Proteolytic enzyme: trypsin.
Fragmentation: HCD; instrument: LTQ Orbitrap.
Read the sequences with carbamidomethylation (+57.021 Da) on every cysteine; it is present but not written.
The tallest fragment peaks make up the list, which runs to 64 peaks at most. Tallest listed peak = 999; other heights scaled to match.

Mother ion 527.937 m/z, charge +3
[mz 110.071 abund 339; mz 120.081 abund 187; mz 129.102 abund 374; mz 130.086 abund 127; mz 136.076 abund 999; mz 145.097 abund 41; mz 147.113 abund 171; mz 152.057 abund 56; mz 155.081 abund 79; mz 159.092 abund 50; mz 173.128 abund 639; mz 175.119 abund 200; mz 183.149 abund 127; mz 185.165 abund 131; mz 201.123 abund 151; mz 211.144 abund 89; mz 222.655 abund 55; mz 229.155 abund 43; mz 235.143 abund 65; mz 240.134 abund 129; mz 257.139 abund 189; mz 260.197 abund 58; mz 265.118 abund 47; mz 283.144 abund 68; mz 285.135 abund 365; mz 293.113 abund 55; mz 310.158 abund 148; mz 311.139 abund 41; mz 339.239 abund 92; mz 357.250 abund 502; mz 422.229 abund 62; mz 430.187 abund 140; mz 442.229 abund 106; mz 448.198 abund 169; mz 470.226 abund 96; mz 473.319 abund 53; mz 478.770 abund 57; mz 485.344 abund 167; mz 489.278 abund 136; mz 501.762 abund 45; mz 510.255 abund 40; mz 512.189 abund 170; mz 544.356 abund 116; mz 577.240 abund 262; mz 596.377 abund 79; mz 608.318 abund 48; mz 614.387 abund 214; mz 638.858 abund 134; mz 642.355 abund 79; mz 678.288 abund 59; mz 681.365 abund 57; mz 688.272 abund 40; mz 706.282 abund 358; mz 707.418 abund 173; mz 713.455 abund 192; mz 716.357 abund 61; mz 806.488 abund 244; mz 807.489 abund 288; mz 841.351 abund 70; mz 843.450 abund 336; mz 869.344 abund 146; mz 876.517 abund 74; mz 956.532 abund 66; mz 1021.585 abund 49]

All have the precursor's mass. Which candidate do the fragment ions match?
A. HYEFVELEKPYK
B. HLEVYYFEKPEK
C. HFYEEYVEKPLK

C.

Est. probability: 99%
Fragment ions: 110.071: Imm-H; 120.081: Imm-F; 129.102: y1-H2O+; 130.086: y1-NH3+; 136.076: Imm-Y; 147.113: y1+; 183.149: PL-CO internal; 211.144: PL internal; 257.139: a2+; 260.197: y2+; 265.118: YE-CO internal; 283.144: FY-CO internal; 285.135: b2+; 293.113: YE internal; 311.139: FY internal; 339.239: y3-H2O+; 357.250: y3+; 430.187: b3-H2O+; 448.198: b3+; 485.344: y4+; 577.240: b4+; 596.377: y5-H2O+; 614.387: y5+; 678.288: a5+; 688.272: b5-H2O+; 706.282: b5+; 713.455: y6+; 841.351: a6+; 869.344: b6+; 876.517: y7+